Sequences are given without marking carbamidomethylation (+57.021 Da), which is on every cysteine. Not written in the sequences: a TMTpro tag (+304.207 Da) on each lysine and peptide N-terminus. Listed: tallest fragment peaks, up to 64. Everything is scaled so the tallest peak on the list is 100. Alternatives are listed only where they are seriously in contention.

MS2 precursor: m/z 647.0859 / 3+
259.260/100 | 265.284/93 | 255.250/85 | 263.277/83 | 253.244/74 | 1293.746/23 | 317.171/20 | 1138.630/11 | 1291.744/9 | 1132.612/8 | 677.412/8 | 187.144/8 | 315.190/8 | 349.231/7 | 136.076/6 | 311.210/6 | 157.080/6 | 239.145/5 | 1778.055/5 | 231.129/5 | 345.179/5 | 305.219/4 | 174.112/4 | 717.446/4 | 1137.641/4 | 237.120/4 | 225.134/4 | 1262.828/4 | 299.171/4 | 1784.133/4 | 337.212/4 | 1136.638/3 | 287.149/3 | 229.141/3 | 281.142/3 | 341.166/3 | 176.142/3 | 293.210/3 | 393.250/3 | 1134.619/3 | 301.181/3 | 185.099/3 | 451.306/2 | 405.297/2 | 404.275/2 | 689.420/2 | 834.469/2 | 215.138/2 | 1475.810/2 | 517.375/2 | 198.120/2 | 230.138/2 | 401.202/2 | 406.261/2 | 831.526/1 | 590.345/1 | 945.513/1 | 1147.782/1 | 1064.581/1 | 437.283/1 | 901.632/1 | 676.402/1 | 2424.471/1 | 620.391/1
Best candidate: VLEALKPEK - 0.90
Formula: C71[13C]21H158N14[15N]6O23 | Error: +1.2 ppm | Matched intensity: 3% | Cleavages seen: 4 of 8 | Source protein: Monofunctional C1-tetrahydrofolate synthase, mitochondrial (Mthfd1l, G3GU10) | Organism: Cricetulus griseus | Order not shown by the fragments: E3-A4, L5-K6, P7-K9
Fragment annotation: {"b1": 404.275, "b2": 517.375, "y3": 677.412, "b4": 717.446, "b6": 1262.828}

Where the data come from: Origin (species): Cricetulus griseus. Sample conditions: run type: fraction series; strain: CHO-K1 GS; material: cells; extract: tryptic peptides, high pH reversed-phase fraction; fraction: fraction 3. Proteolysis: trypsin. Acquisition instrument: timsTOF Pro.